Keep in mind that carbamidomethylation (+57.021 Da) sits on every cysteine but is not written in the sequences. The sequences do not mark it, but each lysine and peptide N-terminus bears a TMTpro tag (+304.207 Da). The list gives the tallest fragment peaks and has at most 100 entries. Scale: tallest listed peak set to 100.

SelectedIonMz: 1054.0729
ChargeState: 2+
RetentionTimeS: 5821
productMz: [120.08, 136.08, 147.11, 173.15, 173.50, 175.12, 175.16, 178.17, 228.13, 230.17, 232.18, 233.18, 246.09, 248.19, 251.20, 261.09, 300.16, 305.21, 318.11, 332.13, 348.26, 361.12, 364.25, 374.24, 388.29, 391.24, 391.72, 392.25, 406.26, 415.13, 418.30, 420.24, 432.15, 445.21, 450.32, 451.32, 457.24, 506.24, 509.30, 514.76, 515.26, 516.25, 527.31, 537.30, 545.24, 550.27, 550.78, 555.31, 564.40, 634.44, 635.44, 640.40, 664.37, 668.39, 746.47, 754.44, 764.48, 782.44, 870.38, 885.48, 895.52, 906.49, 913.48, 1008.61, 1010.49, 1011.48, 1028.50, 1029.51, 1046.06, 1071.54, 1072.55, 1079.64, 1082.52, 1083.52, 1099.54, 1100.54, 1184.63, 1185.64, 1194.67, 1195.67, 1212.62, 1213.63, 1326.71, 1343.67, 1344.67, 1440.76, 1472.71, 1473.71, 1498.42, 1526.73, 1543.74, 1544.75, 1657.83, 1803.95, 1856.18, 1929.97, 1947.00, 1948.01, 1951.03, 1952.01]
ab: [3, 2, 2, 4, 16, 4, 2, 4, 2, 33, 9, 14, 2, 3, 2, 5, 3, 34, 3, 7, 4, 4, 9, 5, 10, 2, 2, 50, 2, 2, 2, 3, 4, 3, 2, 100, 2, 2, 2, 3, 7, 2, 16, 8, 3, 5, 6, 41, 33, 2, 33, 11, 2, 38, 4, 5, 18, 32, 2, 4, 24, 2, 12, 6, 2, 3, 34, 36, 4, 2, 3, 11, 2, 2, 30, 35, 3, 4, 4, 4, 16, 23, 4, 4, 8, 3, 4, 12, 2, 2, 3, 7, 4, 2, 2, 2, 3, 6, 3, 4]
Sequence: SYLNMDAIMEAIK [0.99]
Bonds covered: 12 of 12 | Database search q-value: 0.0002 | Protein match: Propionyl-CoA carboxylase alpha chain, mitochondrial (Pcca, P14882) | Neutral mass: 2106.131 Da | Residues whose order the peaks leave open: none
Explained peaks:
136.08	imm. Y
228.13	internal-LN
246.09	internal-NM
261.09	internal-ME
300.16	internal-DAI
305.21	tag ion
318.11	internal-MDA
332.13	internal-MEA
361.12	internal-NMD
364.25	a1
392.25	b1
432.15	internal-NMDA
445.21	internal-AIME
451.32	y1
527.31	a2
537.30	b2-H2O
555.31	b2
564.40	y2
635.44	y3
640.40	a3
668.39	b3
746.47	y4-H2O
754.44	a4
764.48	y4
782.44	b4
885.48	a5
895.52	y5
913.48	b5
1008.61	y6
1010.49	b6-H2O
1011.48	b6-NH3
1028.50	b6
1029.51	b6 iso1
1071.54	a7
1072.55	a7 iso1
1079.64	y7
1082.52	b7-NH3
1083.52	b7-NH3 iso1
1099.54	b7
1100.54	b7 iso1
1184.63	a8
1185.64	a8 iso1
1194.67	y8
1195.67	y8 iso1
1212.62	b8
1213.63	b8 iso1
1343.67	b9
1472.71	b10
1526.73	b11-NH3
1543.74	b11

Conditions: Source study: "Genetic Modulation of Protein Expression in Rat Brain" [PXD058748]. Source species: Rattus norvegicus. Recorded for this sample: material: whole brain. Enzyme: trypsin. Mass spectrometer Orbitrap Fusion, fragmentation HCD.